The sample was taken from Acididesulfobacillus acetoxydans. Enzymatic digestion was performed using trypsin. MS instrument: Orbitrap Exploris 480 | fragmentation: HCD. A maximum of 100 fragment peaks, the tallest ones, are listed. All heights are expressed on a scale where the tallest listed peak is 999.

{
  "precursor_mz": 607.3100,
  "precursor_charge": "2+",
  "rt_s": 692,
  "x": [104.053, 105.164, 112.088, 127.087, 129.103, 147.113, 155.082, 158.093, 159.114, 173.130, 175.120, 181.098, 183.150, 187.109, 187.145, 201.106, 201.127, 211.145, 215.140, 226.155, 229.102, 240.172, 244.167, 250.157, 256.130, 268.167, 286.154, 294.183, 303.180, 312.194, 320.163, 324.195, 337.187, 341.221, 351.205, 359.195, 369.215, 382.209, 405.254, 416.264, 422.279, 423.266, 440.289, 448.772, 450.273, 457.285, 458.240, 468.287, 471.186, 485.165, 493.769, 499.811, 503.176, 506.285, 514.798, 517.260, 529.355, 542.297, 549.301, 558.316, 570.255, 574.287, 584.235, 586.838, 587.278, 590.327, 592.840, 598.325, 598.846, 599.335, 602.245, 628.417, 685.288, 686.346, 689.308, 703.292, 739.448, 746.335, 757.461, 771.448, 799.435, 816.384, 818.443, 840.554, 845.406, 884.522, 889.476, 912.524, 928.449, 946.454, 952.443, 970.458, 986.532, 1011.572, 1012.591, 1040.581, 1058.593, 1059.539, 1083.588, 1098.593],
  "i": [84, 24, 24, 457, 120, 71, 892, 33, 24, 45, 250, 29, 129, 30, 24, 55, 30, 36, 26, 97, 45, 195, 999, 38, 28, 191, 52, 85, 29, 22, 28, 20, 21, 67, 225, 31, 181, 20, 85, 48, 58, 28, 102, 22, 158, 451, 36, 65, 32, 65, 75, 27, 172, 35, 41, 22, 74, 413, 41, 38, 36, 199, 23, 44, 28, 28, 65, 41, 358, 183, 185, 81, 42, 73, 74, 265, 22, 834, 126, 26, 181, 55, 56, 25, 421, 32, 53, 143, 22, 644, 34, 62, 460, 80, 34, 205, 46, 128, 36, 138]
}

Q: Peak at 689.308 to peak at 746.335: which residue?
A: Gap: 57.027 | Match: glycine (G) | Residue mass: 57.021

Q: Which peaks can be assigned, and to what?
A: 127.087 (a_2), 129.103 (y_1-H2O), 147.113 (y_1), 155.082 (b_2), 173.130 (internal TV-CO), 183.150 (internal PI-CO), 187.145 (internal IT-CO), 201.127 (internal TV), 211.145 (internal PI), 215.140 (internal IT), 226.155 (y_2-H2O), 240.172 (a_3), 244.167 (y_2), 250.157 (b_3-H2O), 268.167 (b_3), 294.183 (internal PIT-H2O), 312.194 (internal PIT), 341.221 (a_4), 351.205 (b_4-H2O), 359.195 (y_3), 369.215 (b_4), 440.289 (a_5), 450.273 (b_5-H2O), 468.287 (b_5), 517.260 (y_5), 574.287 (y_6), 689.308 (y_7), 746.335 (y_8), 845.406 (y_9), 928.449 (y_10-H2O), 946.454 (y_10), 952.443 (b_11-H2O), 970.458 (b_11), 1059.539 (y_11)

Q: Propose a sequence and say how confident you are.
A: GPITVGDGSADPK, secure
Probably mixed in: VSDREVILQR (2+, m/z 607.85): 175.120 (y_1), 187.109 (b_2), 303.180 (y_2), 416.264 (y_3), 458.240 (b_4), 587.278 (b_5), 628.417 (y_5), 686.346 (b_6), 757.461 (y_6), 799.435 (b_7), 912.524 (b_8), 1040.581 (b_9)